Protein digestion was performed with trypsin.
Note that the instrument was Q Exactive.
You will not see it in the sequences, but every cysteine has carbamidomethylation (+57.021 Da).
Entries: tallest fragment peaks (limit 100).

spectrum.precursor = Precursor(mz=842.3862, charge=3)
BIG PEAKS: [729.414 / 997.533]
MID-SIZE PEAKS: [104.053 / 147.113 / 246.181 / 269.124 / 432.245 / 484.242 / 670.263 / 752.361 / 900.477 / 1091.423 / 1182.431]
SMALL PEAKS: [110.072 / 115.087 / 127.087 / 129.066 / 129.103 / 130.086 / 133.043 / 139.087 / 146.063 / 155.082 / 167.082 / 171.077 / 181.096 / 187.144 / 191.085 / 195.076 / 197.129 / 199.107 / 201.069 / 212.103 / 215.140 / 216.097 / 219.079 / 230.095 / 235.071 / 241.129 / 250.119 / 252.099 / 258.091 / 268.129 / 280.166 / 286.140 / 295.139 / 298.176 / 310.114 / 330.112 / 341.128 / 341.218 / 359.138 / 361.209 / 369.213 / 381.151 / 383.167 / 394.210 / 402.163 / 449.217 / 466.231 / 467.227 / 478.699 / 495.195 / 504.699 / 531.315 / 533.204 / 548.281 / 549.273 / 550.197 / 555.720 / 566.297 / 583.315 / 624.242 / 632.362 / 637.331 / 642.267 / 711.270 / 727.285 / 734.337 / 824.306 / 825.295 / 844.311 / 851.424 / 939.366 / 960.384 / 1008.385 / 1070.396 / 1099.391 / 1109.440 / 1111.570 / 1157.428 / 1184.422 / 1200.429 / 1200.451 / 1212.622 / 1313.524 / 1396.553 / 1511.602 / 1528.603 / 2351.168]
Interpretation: MSENAHGDPCTLTNPGNPTVADVK (prob. 99%)
PTMs: only the fixed ones
Chemical formula: C103H165N31O39S2
Error: +1.8 ppm
Share of listed intensity explained: 76%
Bond coverage: 18 of 23
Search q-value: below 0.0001
Observed mass: 2524.137 Da
Order taken from the database: M1-S2, E3-A5, D8-P9, G16-N17
Fragment ions:
104.05 M immonium
110.07 H immonium
127.09 int(PG-CO)
129.10 y1-H2O
130.09 y1-NH3
133.04 C(cam) immonium
147.11 y1
155.08 int(PG)
181.10 int(PT-H2O)
187.14 int(TL-CO)
191.09 a2
197.13 int(TL-H2O)
199.11 int(PT)
201.07 b2-H2O
212.10 int(NP)
215.14 int(TL)
216.10 int(TN)
219.08 b2
230.10 int(PC-CO)
246.18 y2
258.09 int(PC)
269.12 int(NPG)
280.17 int(PTV-H2O)
286.14 int(VAD)
298.18 int(PTV)
310.11 int(HGD)
330.11 b3-H2O
341.13 int(PCT-H2O)
359.14 int(PCT)
361.21 y3
369.21 int(PTVA)
381.15 int(AHGD)
383.17 int(NPGN)
402.16 int(SENA)
432.25 y4
467.23 int(PGNPT)
484.24 int(PTVAD)
531.32 y5
533.20 b5
550.20 b10++
566.30 int(PGNPTV)
632.36 y6
642.27 a6
670.26 b6
727.29 b7
729.41 y7
824.31 b8-H2O
900.48 y9
939.37 b9
997.53 y10
1099.39 b10
1111.57 y11
1182.43 b11-H2O
1200.45 b11
1212.62 y12
1313.52 b12
1396.55 b13-H2O
1511.60 b14-NH3
1528.60 b14